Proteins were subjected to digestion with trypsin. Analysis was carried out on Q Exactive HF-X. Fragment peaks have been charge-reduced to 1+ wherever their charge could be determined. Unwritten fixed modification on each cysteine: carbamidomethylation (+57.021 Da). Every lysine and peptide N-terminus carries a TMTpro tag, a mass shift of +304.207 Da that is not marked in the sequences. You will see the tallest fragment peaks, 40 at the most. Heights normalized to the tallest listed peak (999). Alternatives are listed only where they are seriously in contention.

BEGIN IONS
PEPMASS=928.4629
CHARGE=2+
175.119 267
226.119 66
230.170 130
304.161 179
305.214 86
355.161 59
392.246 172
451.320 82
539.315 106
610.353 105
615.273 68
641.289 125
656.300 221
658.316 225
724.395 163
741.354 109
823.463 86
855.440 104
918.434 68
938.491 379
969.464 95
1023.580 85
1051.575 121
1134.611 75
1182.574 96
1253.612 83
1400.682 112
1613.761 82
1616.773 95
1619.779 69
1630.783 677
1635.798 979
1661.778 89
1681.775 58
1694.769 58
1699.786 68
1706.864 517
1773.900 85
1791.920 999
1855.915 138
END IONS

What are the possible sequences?
- SFANVDIM[Oxidation]PQEER (confidence 99%)

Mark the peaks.
b6: 938.491
y1: 175.119
y5: 658.316
y2: 304.161
b1: 392.246
b4: 724.395
precursor: 1855.915
y5-NH3: 641.289
b7: 1051.575
y12-CH4SO: 1400.682
y6-CH4SO: 741.354
b2: 539.315
b3: 610.353
y10-CH4SO: 1182.574
y8-CH4SO: 969.464
b5: 823.463
intact tag: 305.214
a7: 1023.580
y11-CH4SO: 1253.612
b8-CH4SO: 1134.611
y10-NH3^2+: 615.273
y7: 918.434
int. PQE: 355.161

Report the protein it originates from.
Isoform 6 of Titin (TTN, Q8WZ42-6), residues 5266 to 5278.

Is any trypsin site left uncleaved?
No, none.

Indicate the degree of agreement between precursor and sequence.
Expected m/z 928.4626; deviation +0.3 ppm.

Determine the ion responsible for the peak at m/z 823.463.
m/z 823.463: b5, the first 5 residues (SFANV), charge 1+.